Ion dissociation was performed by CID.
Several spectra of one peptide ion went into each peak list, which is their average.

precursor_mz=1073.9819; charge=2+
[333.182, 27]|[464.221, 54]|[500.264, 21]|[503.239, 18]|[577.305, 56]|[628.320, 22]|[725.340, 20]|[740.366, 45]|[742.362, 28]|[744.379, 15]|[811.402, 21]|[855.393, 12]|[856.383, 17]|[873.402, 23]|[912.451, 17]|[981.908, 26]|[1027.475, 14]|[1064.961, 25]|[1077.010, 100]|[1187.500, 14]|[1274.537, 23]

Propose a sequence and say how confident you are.
1) LASIDQNMSC[Carbamidomethyl]DTAYLMTGR (99%)

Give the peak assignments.
333.182: y3+
464.221: y4+
500.264: b5+
577.305: y5+
628.320: b6+
725.340: b7-NH3+
740.366: y6+
742.362: b7+
811.402: y7+
855.393: b8-H2O+
873.402: b8+
912.451: y8+
981.908: y17++
1027.475: y9+
1064.961: precursor-H2O++
1187.500: y10+
1274.537: y11+

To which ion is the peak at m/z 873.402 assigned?
The peak at m/z 873.402 is assigned to b8+, which represents the first 8 residues (LASIDQNM), charge 1+.